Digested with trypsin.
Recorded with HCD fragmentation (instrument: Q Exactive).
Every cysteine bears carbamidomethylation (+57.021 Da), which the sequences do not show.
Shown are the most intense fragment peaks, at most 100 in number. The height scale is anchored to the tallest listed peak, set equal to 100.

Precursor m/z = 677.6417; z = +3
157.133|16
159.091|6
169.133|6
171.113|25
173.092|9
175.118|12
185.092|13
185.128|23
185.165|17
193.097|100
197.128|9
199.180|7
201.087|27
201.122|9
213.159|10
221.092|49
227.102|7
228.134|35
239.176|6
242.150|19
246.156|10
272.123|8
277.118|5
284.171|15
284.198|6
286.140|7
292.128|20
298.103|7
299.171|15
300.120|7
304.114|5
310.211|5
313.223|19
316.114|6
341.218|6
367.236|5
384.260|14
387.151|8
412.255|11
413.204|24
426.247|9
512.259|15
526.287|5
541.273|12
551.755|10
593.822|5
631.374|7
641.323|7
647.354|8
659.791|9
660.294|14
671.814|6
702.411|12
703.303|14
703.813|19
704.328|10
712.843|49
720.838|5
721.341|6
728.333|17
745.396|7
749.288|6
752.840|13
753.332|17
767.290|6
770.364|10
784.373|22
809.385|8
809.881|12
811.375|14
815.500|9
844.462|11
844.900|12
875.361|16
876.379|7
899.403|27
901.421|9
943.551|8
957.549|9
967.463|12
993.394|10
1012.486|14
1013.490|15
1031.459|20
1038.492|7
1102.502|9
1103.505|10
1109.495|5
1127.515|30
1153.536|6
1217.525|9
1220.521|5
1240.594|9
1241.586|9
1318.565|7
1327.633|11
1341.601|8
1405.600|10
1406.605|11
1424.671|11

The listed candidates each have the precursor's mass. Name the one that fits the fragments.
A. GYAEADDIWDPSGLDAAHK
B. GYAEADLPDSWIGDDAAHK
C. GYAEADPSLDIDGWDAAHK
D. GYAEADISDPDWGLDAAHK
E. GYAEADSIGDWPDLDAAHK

Chosen: C (GYAEADPSLDIDGWDAAHK).

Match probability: 99%
Peak annotations:
| m/z | ion |
|---|---|
| 284.171 | y2 |
| 426.247 | y4 |
| 541.273 | y5 |
| 784.373 | y7 |
| 899.403 | y8 |
| 1012.486 | y9 |
| 1127.515 | y10 |
| 1240.594 | y11 |
| 1327.633 | y12 |
| 1424.671 | y13 |
| 712.843 | y13^2 |
| 770.364 | y14^2 |
| 221.092 | b2 |
| 292.128 | b3 |
| 1109.495 | y10-H2O |
| 704.328 | y13-NH3^2 |
| 193.097 | a2 |
| 272.123 | AEA internal |
| 286.140 | IDG internal |
| 298.103 | EAD-H2O internal |
| 300.120 | DPS internal |
| 316.114 | EAD internal |
| 387.151 | AEAD internal |
| 413.204 | DPSL internal |
| 526.287 | PSLDI internal |
| 159.091 | immonium W |
| 1013.490 | y9+i |
Likely interfering peptide: GLGIAIVSTDAGVM(ox)TDHEAR (3+, m/z 677.00): b2 171.113, y1 175.118, b3 228.134, y2 246.156, b4 341.218, b5 412.255, y4 512.259, y6 728.333, y9 1031.459, y10 1102.502, y11 1217.525, y12 1318.565, y13 1405.600